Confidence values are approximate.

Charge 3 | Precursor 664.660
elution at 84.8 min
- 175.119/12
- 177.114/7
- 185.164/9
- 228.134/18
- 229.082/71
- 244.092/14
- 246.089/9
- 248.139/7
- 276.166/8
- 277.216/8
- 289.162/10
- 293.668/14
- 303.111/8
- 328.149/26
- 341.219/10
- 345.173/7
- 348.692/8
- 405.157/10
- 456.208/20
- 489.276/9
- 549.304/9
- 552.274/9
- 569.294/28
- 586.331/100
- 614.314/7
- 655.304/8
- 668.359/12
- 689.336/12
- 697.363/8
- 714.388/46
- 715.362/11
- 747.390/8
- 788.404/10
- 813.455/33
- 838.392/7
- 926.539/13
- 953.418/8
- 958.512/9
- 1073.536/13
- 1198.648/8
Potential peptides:
1. MNGFIDQIDGIVHFETR | 0.99
PTMs: none; Formula: C88H134N24O27S; Monoisotopic mass: 1990.9571 Da; Intensity explained: 17%; Backbone bonds with an ion: 10 of 16; Measured neutral mass: 1990.958 Da; Order not shown by the fragments: M1-N2, F4-I5, D6-I8, G10-I11, F14-E15
Identified fragments:
- 175.119/12 (y1)
- 177.114/7 (?)
- 185.164/9 (?)
- 228.134/18 (?)
- 229.082/71 (?)
- 244.092/14 (?)
- 246.089/9 (b2)
- 248.139/7 (?)
- 276.166/8 (y2)
- 277.216/8 (?)
- 289.162/10 (?)
- 293.668/14 (?)
- 303.111/8 (b3)
- 328.149/26 (?)
- 341.219/10 (?)
- 345.173/7 (y5 2+)
- 348.692/8 (?)
- 405.157/10 (?)
- 456.208/20 (?)
- 489.276/9 (?)
- 549.304/9 (?)
- 552.274/9 (y4)
- 569.294/28 (?)
- 586.331/100 (?)
- 614.314/7 (?)
- 655.304/8 (?)
- 668.359/12 (?)
- 689.336/12 (y5)
- 697.363/8 (?)
- 714.388/46 (?)
- 715.362/11 (y12 2+)
- 747.390/8 (?)
- 788.404/10 (y6)
- 813.455/33 (?)
- 838.392/7 (?)
- 926.539/13 (?)
- 953.418/8 (?)
- 958.512/9 (y8)
- 1073.536/13 (y9)
- 1198.648/8 (?)

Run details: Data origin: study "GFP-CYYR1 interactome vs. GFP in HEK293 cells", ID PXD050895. The sample derives from Homo sapiens. The sample was digested using trypsin. Fragmentation: HCD; instrument: Q Exactive HF-X.